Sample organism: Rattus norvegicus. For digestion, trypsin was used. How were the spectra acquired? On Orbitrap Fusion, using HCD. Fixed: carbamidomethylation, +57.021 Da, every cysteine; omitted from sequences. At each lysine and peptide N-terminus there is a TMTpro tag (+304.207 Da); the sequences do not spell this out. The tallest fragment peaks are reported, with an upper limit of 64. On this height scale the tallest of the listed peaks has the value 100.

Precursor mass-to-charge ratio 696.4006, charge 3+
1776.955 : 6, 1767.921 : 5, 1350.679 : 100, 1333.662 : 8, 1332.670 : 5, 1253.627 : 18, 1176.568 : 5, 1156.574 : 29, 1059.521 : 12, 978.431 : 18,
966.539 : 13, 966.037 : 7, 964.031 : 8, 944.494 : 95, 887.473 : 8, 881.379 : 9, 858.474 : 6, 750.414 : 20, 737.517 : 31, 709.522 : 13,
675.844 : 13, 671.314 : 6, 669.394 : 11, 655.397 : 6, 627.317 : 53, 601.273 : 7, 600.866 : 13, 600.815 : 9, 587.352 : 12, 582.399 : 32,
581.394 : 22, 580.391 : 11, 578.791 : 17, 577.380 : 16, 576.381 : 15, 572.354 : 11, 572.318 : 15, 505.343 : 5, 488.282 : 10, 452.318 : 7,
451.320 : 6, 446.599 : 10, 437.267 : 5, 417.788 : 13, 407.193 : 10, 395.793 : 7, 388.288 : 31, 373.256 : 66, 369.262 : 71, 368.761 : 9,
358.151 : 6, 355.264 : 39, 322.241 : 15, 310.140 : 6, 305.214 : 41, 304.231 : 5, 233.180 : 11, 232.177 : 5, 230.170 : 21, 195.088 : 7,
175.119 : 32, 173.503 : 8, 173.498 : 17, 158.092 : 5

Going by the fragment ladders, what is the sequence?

Precursor neutral mass is 2086.180 Da (m/z 696.4006, charge state 3+).

For the y series, read from the C-terminus and start from water plus a proton (19.018):
y1 175.119: +156.101 = R
y3 373.256: +198.137 = maybe V + V
y4 488.282: +115.026 = D
y5 587.352: +99.070 = V
y6 750.414: +163.062 = Y
y7 887.473: +137.059 = H
y8 944.494: +57.021 = G
y9 1059.521: +115.027 = D
y10 1156.574: +97.053 = P
y11 1253.627: +97.053 = P
y12 1350.679: +97.052 = P
The last y ion falls 736.51 short of MH+, which corresponds to K(+304.21) with the terminal +304.21

These singly charged ions give only part of the sequence: KPPPDGHYVD[198.137 Da]R.

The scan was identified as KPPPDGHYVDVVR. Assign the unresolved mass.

198.137 = VV (calculated 198.137)
The whole peptide comes to 2086.182 Da, against 2086.180 measured.

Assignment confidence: firm
Peak assignments:
158.092  y1-NH3+
175.119  y1+
195.088  internal-GH
305.214  whole tag
310.140  internal-PPD
358.151  internal-GHY
369.262  b1++
373.256  y3+
407.193  internal-PPPD
417.788  b2++
488.282  y4+
572.354  b5++
578.791  y10++
587.352  y5+
600.866  b6++
601.273  internal-PPPDGH
627.317  y11++
669.394  b7++
675.844  y12++
709.522  a1+
737.517  b1+
750.414  y6+
887.473  y7+
944.494  y8+
1059.521  y9+
1156.574  y10+
1253.627  y11+
1332.670  y12-H2O+
1333.662  y12-NH3+
1350.679  y12+